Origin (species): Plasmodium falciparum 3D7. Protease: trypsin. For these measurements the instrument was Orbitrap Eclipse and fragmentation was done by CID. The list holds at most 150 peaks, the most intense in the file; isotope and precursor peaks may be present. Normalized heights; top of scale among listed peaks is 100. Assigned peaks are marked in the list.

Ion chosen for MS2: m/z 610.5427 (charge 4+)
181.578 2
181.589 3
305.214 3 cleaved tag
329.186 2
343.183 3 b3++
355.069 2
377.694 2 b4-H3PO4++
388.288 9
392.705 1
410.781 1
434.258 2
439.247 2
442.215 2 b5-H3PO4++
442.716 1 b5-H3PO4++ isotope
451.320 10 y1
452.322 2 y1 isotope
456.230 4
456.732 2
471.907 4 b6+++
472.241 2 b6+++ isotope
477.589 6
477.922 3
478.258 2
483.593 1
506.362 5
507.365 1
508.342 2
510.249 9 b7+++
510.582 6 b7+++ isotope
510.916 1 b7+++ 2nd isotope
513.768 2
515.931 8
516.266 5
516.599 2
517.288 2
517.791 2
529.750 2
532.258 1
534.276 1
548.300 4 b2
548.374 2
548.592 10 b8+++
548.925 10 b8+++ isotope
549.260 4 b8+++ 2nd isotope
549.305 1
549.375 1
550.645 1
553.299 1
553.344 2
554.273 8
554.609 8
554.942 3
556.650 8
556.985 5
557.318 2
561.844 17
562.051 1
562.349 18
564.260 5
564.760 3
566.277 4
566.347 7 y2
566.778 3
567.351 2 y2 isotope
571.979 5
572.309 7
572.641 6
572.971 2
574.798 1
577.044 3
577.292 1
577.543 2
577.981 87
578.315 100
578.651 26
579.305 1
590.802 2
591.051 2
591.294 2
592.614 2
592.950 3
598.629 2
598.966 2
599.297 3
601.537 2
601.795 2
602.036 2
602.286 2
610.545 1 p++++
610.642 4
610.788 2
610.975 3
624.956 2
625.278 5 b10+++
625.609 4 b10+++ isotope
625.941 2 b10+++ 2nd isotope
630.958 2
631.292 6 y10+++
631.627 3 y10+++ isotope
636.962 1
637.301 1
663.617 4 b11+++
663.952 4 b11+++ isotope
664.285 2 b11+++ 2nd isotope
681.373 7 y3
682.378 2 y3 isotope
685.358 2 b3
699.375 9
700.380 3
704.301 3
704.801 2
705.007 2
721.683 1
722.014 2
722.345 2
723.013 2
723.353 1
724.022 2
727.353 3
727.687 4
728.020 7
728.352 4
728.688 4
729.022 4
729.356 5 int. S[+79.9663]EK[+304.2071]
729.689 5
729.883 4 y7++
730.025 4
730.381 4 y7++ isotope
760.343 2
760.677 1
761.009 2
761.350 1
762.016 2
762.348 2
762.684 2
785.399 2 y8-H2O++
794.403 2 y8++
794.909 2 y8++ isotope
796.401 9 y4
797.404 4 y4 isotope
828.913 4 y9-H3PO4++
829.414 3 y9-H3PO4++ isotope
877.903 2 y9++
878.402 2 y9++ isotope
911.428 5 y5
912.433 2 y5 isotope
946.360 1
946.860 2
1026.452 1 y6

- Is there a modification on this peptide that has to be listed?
  Yes, modified as follows: a TMTpro tag on the N-terminus, phosphorylation on S4, a TMTpro tag on K6 and a TMTpro tag on K12.

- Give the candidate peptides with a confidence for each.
  [+304.2071]-NEHS[+79.9663]EK[+304.2071]DDDDDK[+304.2071] (confidence 99%)

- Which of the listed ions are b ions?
  b2, b3, b6, b7, b8, b10 and b11.

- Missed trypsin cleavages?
  The peptide has 1, after K6.